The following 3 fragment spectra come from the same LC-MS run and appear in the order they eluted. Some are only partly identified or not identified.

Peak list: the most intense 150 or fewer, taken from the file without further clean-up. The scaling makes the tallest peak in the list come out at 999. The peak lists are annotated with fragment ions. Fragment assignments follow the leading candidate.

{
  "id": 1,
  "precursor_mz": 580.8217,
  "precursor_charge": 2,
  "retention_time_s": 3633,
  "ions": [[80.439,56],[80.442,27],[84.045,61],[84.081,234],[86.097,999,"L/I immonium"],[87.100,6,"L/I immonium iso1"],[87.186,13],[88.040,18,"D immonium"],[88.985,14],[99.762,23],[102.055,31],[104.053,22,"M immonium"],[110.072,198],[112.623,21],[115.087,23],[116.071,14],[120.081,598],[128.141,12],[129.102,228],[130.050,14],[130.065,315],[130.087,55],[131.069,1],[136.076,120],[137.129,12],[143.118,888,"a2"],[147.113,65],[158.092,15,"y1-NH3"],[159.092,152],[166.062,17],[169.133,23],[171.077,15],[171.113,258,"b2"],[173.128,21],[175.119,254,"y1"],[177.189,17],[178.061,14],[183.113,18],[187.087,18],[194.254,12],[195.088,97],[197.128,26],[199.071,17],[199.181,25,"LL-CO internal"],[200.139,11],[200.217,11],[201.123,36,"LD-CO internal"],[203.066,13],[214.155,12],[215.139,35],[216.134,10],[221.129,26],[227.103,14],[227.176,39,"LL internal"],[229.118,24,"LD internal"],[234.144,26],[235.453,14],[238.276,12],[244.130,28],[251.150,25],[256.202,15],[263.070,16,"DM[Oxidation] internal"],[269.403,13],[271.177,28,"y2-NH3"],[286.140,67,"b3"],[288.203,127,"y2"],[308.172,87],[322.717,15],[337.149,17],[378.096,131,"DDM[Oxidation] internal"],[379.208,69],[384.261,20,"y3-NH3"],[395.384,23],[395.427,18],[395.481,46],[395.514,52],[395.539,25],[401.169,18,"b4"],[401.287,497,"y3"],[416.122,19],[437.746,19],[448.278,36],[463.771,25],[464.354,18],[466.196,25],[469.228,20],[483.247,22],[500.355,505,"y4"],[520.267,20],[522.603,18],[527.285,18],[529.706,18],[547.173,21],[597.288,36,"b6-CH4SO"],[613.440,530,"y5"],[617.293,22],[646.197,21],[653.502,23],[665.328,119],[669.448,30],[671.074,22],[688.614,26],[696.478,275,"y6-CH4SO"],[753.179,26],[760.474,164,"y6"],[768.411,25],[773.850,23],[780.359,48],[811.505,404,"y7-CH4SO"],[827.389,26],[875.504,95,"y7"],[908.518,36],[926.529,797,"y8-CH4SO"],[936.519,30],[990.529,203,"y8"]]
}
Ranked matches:
#1 GLDDM[Oxidation]LVLLR (99%)
Elemental formula: C50H89N13O16S; Explained intensity: 62%; Order not shown by the fragments: G1-L2
Likely also present: GHLAFWTFDGC[Carbamidomethyl]TLSK/3 at m/z 580.61, with 147.113 [y1]; 195.088 [b2]; 234.144 [y2]; 308.172 [b3]; 379.208 [b4]; 448.278 [y4]; 665.328 [y6]; 780.359 [y7]

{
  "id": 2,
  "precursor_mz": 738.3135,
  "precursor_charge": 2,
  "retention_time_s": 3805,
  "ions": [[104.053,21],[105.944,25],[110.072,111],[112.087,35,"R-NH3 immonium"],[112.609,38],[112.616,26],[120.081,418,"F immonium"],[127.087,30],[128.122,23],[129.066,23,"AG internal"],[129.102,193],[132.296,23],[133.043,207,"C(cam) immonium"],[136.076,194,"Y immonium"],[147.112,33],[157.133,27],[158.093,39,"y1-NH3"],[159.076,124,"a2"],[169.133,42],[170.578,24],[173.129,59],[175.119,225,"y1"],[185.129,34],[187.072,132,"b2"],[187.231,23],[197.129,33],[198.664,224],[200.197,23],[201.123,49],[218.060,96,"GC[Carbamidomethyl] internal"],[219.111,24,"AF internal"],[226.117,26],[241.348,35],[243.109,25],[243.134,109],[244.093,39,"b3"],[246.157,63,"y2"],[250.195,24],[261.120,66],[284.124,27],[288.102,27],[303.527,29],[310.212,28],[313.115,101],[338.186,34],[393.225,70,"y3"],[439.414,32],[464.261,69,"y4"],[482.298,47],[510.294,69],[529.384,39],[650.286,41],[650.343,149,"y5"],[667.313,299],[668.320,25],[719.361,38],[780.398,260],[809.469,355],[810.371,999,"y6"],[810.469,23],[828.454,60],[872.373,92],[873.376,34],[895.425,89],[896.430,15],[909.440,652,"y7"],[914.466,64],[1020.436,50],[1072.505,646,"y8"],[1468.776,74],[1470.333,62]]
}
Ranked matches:
#1 DAGC[Carbamidomethyl]YVC[Carbamidomethyl]WAFAR (99%)
Elemental formula: C65H90N18O18S2; Explained intensity: 56%; Order not shown by the fragments: D1-A2
Likely also present: TPNGTETGNFLALDLGGTNYR/3 at m/z 737.69, with 338.186 [y2]; 667.313 [y6]; 780.398 [y7]; 872.373 [b9]; 895.425 [y8]

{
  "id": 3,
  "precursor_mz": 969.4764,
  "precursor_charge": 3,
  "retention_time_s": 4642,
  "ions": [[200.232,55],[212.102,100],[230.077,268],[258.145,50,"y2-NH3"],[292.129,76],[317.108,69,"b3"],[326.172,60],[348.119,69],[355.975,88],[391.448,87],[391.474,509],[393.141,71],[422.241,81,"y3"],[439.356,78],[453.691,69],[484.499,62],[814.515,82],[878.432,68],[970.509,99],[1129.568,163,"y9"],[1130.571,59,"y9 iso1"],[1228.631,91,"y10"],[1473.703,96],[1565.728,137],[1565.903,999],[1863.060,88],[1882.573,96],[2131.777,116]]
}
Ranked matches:
#1 SNDDAKPTLFTSQTTAVNFMTTLFQK (60%)

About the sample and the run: The sample was taken from Schistosoma mansoni. Recorded for this sample: material: esophageal fragment; time: adult, 45 days after mouse infection. Proteins were cut into peptides with trypsin.